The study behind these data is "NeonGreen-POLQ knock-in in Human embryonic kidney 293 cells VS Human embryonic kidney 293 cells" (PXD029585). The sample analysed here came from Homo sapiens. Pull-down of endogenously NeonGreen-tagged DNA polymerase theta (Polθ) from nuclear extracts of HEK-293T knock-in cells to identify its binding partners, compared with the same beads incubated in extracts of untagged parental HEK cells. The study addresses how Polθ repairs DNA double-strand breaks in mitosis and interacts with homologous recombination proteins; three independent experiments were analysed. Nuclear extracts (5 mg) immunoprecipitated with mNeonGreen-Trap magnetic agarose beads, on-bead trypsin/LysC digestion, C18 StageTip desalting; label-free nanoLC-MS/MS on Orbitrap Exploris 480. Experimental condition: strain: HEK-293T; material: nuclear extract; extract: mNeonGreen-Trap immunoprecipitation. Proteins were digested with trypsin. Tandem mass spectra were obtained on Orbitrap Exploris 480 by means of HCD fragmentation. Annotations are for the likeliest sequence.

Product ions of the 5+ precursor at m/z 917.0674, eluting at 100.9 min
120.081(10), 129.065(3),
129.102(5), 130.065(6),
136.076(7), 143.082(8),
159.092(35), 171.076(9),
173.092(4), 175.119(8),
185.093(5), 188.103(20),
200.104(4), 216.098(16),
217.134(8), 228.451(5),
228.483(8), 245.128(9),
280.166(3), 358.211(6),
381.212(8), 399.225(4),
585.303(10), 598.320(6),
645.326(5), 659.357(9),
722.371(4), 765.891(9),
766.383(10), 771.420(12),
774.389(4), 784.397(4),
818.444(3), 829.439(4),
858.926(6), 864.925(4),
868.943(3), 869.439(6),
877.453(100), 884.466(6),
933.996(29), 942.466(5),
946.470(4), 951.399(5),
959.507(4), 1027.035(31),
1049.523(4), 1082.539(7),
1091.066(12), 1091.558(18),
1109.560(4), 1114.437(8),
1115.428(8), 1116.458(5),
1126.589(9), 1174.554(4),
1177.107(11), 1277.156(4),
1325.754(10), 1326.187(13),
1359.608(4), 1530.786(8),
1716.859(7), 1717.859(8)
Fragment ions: 877.453: y15++, 159.092: imm W, 1027.035: y17++, 933.996: y16++, 188.103: a2+, 1091.558: y18++ isotope, 216.098: b2+, 1091.066: y18++, 771.420: y13++, 1177.107: y20++, 120.081: imm F, 585.303: y15+++, 245.128: int PF, 659.357: y5+, 1126.589: y19++, 1530.786: y26-H2O++, 217.134: int PF-CO, 175.119: y1+, 136.076: imm Y, 598.320: int PSLTAQ, 358.211: int PFL, 884.466: y7-H2O+, 869.439: y15-NH3++ isotope, 185.093: int PS, 774.389: y6+, 200.104: int AQ, 946.470: b8-H2O+, 399.225: int PSLT, 959.507: y8+, 1277.156: y22++, 864.925: b15-NH3++, 173.092: int TA, 868.943: y15-NH3++
Candidates:
#1 NTPFLYDLVMTHALEWPSLTAQWLPDVTRPEGKDFSIHR | 90%
Chemical formula: C211H314N54O59S
Monoisotopic mass: 4580.2951 Da
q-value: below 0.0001
Species: Homo sapiens
Measured neutral mass: 4580.301 Da
Residues whose order the peaks leave open: N1-T2, P3-P17, S18-L19, P25-D26, V27-E31, G32-K33, F35-H38